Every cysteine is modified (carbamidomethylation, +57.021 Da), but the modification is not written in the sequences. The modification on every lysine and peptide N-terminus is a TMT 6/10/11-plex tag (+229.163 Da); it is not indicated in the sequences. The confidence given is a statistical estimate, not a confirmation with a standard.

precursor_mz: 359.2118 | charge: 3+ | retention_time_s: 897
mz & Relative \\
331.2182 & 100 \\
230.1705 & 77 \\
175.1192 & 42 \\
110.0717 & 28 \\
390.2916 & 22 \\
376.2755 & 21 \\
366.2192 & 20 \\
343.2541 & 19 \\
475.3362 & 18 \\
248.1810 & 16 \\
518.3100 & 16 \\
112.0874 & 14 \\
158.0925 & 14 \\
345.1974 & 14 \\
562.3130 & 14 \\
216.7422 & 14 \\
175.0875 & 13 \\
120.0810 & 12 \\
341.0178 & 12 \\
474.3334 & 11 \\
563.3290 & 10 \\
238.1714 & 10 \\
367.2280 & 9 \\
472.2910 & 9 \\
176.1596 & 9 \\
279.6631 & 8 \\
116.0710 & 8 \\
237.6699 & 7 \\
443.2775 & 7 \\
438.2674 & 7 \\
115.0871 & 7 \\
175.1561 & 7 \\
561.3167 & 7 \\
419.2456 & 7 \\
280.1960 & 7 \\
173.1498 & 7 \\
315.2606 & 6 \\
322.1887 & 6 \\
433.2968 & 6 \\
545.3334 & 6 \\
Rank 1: DGRPVFR, 0.75; or DPVRGFR, 0.20
Measured neutral mass: 1074.614 Da
Labelled peaks under the best match:
* 175.1192 = y1 +R
* 322.1887 = y2 +F
* 518.3100 = y4 +PV
* 366.2192 = y6²⁺ +GR
* 345.1974 = b1 +D
* 279.6631 = b3²⁺ +GR
* 158.0925 = y1-NH3
* 112.0874 = Imm-R-NH3
* 120.0810 = Imm-F
* 230.1705 = tag ion

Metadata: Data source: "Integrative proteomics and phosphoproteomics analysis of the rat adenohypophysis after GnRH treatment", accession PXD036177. Source species: Rattus norvegicus. Conditions of this sample: material: adenohypophysis; multiplexed conditions: negative control and GnRH (gonadorelin) treated. Proteolytic enzyme: trypsin. For these measurements the instrument was Q Exactive HF and fragmentation was done by HCD.